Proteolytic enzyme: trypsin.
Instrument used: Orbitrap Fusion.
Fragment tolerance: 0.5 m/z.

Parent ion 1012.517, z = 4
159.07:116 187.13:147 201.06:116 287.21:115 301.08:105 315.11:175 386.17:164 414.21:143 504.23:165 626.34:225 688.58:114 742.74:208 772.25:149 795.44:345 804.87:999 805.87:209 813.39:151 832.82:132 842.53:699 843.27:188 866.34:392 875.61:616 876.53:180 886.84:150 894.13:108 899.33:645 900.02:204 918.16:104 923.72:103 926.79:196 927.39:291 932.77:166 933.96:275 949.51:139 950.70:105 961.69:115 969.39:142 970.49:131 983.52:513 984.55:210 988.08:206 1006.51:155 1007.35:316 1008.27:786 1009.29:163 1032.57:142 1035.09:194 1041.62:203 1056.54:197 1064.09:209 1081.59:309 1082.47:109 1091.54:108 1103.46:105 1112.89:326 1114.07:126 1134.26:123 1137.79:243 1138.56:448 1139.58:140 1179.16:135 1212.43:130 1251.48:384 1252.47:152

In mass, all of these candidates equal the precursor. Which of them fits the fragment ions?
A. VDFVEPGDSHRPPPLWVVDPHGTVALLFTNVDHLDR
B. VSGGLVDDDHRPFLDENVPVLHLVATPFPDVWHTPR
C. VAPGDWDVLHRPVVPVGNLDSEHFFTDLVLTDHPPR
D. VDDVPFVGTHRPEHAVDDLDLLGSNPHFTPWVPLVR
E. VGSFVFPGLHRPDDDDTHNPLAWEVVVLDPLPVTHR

(B)

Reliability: high
Fragment ions: y6 = 795.44, y8 = 1007.35, y8++ = 504.23, y10 = 1251.48, y10++ = 626.34, y15++ = 886.84, y18++ = 1041.62, y19++ = 1091.54, y27+++ = 1064.09, y30+++ = 1179.16, b4 = 301.08, b5 = 414.21, b18++ = 983.52, b20++ = 1081.59, b21++ = 1138.56, b22+++ = 804.87, b23+++ = 842.53, b24+++ = 875.61, b25+++ = 899.33, a5 = 386.17, b2 or y3++ = 187.13, b17++ or y24+++ = 933.96, precursor-H2O++++ = 1008.27, imm W = 159.07, y10 isotope = 1252.47